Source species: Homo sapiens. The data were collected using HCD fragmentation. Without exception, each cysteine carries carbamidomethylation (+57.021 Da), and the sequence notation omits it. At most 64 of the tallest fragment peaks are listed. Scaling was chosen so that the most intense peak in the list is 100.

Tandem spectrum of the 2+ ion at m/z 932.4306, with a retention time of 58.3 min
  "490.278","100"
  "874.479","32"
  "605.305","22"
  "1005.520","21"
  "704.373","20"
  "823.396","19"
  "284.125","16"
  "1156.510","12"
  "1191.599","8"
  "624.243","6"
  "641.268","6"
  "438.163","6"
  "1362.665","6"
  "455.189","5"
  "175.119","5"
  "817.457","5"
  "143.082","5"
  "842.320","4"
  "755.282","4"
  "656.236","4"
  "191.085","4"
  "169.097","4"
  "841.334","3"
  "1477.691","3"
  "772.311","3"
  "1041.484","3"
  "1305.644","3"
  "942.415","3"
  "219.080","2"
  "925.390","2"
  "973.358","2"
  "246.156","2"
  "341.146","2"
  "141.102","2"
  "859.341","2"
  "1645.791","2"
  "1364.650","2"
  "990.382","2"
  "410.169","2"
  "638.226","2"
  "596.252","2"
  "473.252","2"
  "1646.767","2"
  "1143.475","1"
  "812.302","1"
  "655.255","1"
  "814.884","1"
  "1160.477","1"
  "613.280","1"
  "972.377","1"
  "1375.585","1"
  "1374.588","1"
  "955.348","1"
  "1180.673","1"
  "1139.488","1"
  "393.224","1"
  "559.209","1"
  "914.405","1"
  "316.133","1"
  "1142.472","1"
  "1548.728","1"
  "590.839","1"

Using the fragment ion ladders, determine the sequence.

The precursor at m/z 932.4306, charge 2+, has a neutral mass of 1862.847 Da.

Starting from water plus a proton (19.018), the y series reads from the C-terminus:
y1 175.119: +156.101 = R
y2 246.156: +71.037 = A
y3 393.224: +147.068 = F
y4 490.278: +97.054 = P
y5 605.305: +115.027 = D
y6 704.373: +99.068 = V
y7 817.457: +113.084 = L/I
y8 874.479: +57.022 = G
y9 1005.520: +131.041 = M
y10 1191.599: +186.079 = W
y11 1305.644: +114.045 = N
y12 1362.665: +57.021 = G
y13 1477.691: +115.026 = D
y14 1548.728: +71.037 = A
y15 1645.791: +97.063 = P
The whole peptide (MH+) lies 218.06 above the last y ion, matching possibly A + M(+15.99), or M + S

b ions in order from the N-terminus, measured from a proton (1.007):
b2 219.080: +218.073 = possibly A + M(+15.99), or M + S
b3 316.133: +97.053 = P
b? 859.341: +543.208 = an unresolved gap
b? 990.382: +131.041 = M
b? 1160.477: +170.095 = possibly A + V, or G + L/I
b? 1374.588: +214.111 = possibly D + V

Putting the steps together: [218.073]PADGNWMGLVDPFAR. This is not a full sequence. Read L as L or I.

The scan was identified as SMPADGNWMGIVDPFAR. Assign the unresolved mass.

218.073: SM, 218.073 by calculation
The whole peptide comes to 1862.844 Da, against 1862.847 measured.

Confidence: almost certain, 99%
Fragment annotation: 141.102 (internal PA-CO) | 169.097 (internal PA) | 175.119 (y1) | 191.085 (a2) | 219.080 (b2) | 246.156 (y2) | 284.125 (internal PAD) | 316.133 (b3) | 341.146 (internal PADG) | 393.224 (y3) | 455.189 (internal PADGN) | 473.252 (y4-NH3) | 490.278 (y4) | 605.305 (y5) | 641.268 (internal PADGNW) | 655.255 (b7-H2O) | 656.236 (b7-NH3) | 704.373 (y6) | 814.884 (y15-NH3²⁺) | 817.457 (y7) | 823.396 (y15²⁺) | 841.334 (b8-H2O) | 842.320 (b8-NH3) | 859.341 (b8) | 874.479 (y8) | 972.377 (b9-H2O) | 973.358 (b9-NH3) | 990.382 (b9) | 1005.520 (y9) | 1142.472 (b11-H2O) | 1143.475 (b11-H2O isotope) | 1160.477 (b11) | 1191.599 (y10) | 1305.644 (y11) | 1362.665 (y12) | 1374.588 (b13) | 1375.585 (b13 isotope) | 1477.691 (y13) | 1548.728 (y14) | 1645.791 (y15)